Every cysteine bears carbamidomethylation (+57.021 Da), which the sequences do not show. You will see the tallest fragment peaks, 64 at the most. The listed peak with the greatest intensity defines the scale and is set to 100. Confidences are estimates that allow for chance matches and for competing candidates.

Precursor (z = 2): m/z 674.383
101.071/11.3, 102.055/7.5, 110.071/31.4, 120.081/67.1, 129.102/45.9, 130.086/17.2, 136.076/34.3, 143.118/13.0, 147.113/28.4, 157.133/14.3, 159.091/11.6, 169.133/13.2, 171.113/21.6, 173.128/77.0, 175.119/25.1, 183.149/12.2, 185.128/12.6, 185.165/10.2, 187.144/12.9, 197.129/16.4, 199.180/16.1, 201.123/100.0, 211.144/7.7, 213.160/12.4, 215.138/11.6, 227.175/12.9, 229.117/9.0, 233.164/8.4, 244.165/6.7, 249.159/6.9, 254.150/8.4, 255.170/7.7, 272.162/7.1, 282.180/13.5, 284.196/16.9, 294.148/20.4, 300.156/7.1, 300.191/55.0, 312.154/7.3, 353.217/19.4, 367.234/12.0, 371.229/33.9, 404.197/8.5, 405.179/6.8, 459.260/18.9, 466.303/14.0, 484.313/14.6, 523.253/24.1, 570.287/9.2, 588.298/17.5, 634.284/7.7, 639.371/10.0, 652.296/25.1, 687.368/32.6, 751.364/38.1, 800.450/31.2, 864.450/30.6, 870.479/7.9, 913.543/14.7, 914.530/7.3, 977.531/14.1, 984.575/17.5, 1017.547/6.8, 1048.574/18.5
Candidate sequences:
1. SLVALLVETQM(ox)K, probability 99%
Monoisotopic mass: 1346.7479 Da; Bond coverage: 9 of 11; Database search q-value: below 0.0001
Interpreted peaks:
147.113 → y1+
294.148 → y2+
523.253 → y4+
652.296 → y5+
751.364 → y6+
864.450 → y7+
977.531 → y8+
1048.574 → y9+
201.123 → b2+
300.191 → b3+
371.229 → b4+
484.313 → b5+
129.102 → y1-H2O+
130.086 → y1-NH3+
404.197 → y3-H2O+
405.179 → y3-NH3+
588.298 → y5-CH4SO+
634.284 → y5-H2O+
687.368 → y6-CH4SO+
800.450 → y7-CH4SO+
984.575 → y9-CH4SO+
282.180 → b3-H2O+
353.217 → b4-H2O+
466.303 → b5-H2O+
173.128 → a2+
143.118 → int(VA-CO)
157.133 → int(AL-CO)
171.113 → int(VA)
185.128 → int(AL)
185.165 → int(LV-CO)
199.180 → int(LL-CO)
213.160 → int(LV)
227.175 → int(LL)
229.117 → int(VE)
284.196 → int(LVA)
101.071 → immonium Q
102.055 → immonium E

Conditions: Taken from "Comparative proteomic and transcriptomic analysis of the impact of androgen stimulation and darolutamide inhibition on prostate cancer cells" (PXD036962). Material from Homo sapiens was analysed. Conditions of this sample: strain: VCaP; material: prostate cancer cell line. Cleaved with trypsin. Mass spectrometer Q Exactive Plus, fragmentation HCD.